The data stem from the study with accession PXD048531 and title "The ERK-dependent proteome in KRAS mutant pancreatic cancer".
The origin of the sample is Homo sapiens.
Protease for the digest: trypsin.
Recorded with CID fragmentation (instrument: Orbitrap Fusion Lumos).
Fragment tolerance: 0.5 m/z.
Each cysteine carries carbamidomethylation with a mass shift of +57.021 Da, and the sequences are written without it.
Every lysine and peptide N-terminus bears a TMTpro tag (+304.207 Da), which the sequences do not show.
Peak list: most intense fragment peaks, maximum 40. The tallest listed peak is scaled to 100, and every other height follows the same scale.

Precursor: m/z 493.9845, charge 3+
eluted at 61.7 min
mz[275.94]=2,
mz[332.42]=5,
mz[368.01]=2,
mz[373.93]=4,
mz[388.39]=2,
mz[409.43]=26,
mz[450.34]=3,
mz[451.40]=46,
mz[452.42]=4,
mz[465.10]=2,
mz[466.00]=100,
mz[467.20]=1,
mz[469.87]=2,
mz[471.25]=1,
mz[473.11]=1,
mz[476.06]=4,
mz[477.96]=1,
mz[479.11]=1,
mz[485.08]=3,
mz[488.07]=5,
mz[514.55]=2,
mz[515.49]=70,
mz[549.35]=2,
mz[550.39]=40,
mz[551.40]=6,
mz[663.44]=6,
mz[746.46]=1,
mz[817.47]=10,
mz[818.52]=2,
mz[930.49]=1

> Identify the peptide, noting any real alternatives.
  LEQAAIVK, firm, 99%

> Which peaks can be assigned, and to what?
451.40 = y1, 550.39 = y2, 275.94 = y2(2+), 663.44 = y3, 332.42 = y3(2+), 746.46 = b4, 373.93 = b4(2+), 817.47 = b5, 409.43 = b5(2+), 466.00 = b6(2+), 515.49 = b7(2+), 488.07 = precursor-H2O(3+), 452.42 = y1 13C, 551.40 = y2 13C, 818.52 = b5 13C